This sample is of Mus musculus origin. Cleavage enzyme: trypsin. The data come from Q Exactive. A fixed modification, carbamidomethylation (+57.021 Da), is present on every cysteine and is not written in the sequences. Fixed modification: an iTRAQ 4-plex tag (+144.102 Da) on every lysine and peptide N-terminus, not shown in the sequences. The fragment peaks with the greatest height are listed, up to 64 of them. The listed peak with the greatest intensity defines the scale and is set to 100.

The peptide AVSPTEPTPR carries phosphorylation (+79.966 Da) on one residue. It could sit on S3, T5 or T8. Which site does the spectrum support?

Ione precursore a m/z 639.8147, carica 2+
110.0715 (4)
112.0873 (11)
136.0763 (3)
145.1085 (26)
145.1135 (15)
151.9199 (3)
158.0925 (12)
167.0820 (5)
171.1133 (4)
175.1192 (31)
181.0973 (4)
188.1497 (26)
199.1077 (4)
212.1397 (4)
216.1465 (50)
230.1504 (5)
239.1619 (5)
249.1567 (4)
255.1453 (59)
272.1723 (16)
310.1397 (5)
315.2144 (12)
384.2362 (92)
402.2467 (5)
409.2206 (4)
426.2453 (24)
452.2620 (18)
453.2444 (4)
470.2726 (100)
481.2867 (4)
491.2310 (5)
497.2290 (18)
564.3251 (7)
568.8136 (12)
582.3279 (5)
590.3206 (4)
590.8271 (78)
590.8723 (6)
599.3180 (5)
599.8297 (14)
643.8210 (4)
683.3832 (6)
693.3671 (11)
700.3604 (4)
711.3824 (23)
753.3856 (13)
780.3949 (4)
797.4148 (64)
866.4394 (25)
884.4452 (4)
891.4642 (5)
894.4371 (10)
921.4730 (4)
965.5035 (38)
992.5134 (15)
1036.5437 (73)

It sits on S3: AVS[Phospho]PTEPTPR. The site that agrees with y6+ at 700.3604 and y7+ at 797.4148 is S3 and not T5. The signal assigned to y4+ at 470.2726, y5+ at 599.3180 and y7+ at 797.4148 is compatible with S3 and not with T8.

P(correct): 0.99
Assigned peaks:
- imm(R-NH3), 112.0873
- whole tag, 145.1085
- y1-NH3+, 158.0925
- internal-PT-CO, 171.1133
- y1+, 175.1192
- internal-PT-H2O, 181.0973
- a1+, 188.1497
- internal-PT, 199.1077
- b1+, 216.1465
- y2-NH3+, 255.1453
- y2+, 272.1723
- b2+, 315.2144
- b3-H3PO4+, 384.2362
- y4-H2O+, 452.2620
- y4-NH3+, 453.2444
- y4+, 470.2726
- b4-H3PO4+, 481.2867
- p-H3PO4++, 590.8271
- y5+, 599.3180
- y6+, 700.3604
- b6-H3PO4+, 711.3824
- y7-NH3+, 780.3949
- y7+, 797.4148
- y8-H3PO4+, 866.4394
- y9-H3PO4+, 965.5035